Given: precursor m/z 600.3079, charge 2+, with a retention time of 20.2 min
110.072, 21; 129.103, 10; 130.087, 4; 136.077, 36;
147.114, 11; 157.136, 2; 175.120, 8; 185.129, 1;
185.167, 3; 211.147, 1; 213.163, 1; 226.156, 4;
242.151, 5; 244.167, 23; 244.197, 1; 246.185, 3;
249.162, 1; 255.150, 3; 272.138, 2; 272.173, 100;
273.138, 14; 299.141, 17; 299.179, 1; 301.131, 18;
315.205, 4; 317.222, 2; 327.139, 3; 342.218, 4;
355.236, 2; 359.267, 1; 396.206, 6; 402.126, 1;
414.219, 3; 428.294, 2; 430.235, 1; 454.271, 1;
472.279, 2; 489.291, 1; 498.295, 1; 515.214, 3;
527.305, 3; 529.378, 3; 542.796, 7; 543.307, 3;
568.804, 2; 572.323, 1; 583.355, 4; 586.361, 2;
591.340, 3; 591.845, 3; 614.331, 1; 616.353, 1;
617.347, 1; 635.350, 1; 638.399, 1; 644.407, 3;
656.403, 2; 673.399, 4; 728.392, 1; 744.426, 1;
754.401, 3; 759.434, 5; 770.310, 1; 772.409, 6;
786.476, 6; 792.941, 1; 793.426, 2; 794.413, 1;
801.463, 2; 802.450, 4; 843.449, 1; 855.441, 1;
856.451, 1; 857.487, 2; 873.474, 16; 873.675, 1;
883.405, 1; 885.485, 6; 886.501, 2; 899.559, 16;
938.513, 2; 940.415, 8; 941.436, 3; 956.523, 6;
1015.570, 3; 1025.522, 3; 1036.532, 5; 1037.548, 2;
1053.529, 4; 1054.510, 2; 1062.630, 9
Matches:
* YYNDDGLIVK: confident, 98%
Molecular formula: C55H82N12O18 | Theoretical neutral mass: 1198.5870 Da | Error: +11.9 ppm | Protein's organism: Acididesulfobacillus acetoxydans | Order not shown by the fragments: G6-L7
Ions assigned: 129.103 (y1-H2O); 130.087 (y1-NH3); 136.077 (Y immonium); 147.114 (y1); 246.185 (y2); 299.141 (a2); 327.139 (b2); 359.267 (y3); 529.378 (y5); 644.407 (y6); 759.434 (y7); 856.451 (y8-NH3); 873.474 (y8); 1036.532 (y9)

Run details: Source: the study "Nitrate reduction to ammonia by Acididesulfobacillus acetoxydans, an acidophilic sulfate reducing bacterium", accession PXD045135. Species: Acididesulfobacillus acetoxydans. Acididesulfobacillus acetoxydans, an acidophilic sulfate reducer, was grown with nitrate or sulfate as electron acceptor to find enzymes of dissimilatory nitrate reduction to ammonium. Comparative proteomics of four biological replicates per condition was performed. Recorded for this sample: strain: DSM 29876; material: cells; medium: anoxic basal medium with glycerol and yeast extract; time: mid-exponential phase; treatment: nitrate as electron acceptor (20 mM nitrate). The proteins were cleaved with trypsin. Instrument: Orbitrap Exploris 480, HCD.